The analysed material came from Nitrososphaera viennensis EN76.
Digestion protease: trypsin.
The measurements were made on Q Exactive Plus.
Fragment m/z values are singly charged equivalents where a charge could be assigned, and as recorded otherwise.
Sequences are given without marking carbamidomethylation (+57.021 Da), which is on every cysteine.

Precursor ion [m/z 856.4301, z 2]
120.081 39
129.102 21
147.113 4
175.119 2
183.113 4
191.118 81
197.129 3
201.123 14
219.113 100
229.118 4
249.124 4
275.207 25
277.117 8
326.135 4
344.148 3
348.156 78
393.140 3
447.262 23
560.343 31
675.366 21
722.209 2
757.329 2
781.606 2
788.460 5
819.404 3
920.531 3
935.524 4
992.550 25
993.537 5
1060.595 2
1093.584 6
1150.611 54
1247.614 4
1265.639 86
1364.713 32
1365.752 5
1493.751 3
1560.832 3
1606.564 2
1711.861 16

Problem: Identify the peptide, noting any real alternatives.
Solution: AFEVDGTGFIDIGDKK
Confidence in the match: confident

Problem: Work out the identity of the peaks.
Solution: 219.11 (b2); 1265.64 (y12); 191.12 (a2); 348.16 (b3); 1150.61 (y11); 120.08 (imm. F); 1364.71 (y13); 560.34 (y5); 992.55 (y9); 275.21 (y2); 447.26 (y4); 129.10 (y1-H2O); 675.37 (y6); 1711.86 (precursor); 201.12 (int EV-CO); 277.12 (int FE); 1093.58 (y10); 788.46 (y7); 935.52 (y8); 1247.61 (b12-H2O); 229.12 (int EV); 147.11 (y1); 326.14 (int EVD-H2O); 249.12 (int FE-CO); 344.15 (int EVD); 1493.75 (y14)

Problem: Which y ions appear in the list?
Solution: y1, y2, y4, y5, y6, y7, y8, y9, y10, y11, y12, y13 and y14.